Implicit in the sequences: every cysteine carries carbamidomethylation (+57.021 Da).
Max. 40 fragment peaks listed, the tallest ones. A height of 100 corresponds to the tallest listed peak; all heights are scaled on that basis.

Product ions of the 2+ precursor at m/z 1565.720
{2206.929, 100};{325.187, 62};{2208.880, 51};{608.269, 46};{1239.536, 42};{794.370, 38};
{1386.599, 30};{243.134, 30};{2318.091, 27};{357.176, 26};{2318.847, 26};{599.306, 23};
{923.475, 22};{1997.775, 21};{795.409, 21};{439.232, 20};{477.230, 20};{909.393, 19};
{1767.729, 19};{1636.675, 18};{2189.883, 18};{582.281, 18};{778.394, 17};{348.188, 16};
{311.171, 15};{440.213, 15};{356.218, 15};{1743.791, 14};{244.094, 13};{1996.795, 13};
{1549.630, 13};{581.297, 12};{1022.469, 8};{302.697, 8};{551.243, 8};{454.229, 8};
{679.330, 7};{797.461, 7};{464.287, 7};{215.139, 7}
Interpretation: ELLENPVQPINDMSYFGCLDSVMENSK with an M+1 precursor - 90%
Molecular formula: C134H209N33O47S3 | Backbone bonds with an ion: 15 of 26 | Protein's organism: Homo sapiens | Precursor neutral mass: 3129.425 Da (M+1 peak)
Fragment assignments: y19 2206.929, internal PVQ 325.187, y5 608.269, y11 1239.536, y7 794.370, y12 1386.599, b2 243.134, internal LEN 357.176, b5 599.306, b8 923.475, internal NPVQ 439.232, y4 477.230, y8 909.393, y15 1767.729, y14 1636.675, y19-NH3 2189.883, b5-NH3 582.281, b7-NH3 778.394, y3 348.188, internal NPV 311.171, internal ENPV 440.213, b3 356.218, internal EN 244.094, y17 1996.795, b5-H2O 581.297, y9 1022.469, internal LENP 454.229, b6-NH3 679.330, a2 215.139

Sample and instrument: The sample was prepared from Homo sapiens. Recorded for this sample: strain: OVISE; material: cultured cells; genotype: ARID1A mutant with tet-inducible wild-type ARID1A; treatment: vehicle (DMSO); time: 96 h; medium: RPMI 1640 with 10% fetal calf serum. The sample was digested using trypsin. Fragment ions were generated by HCD.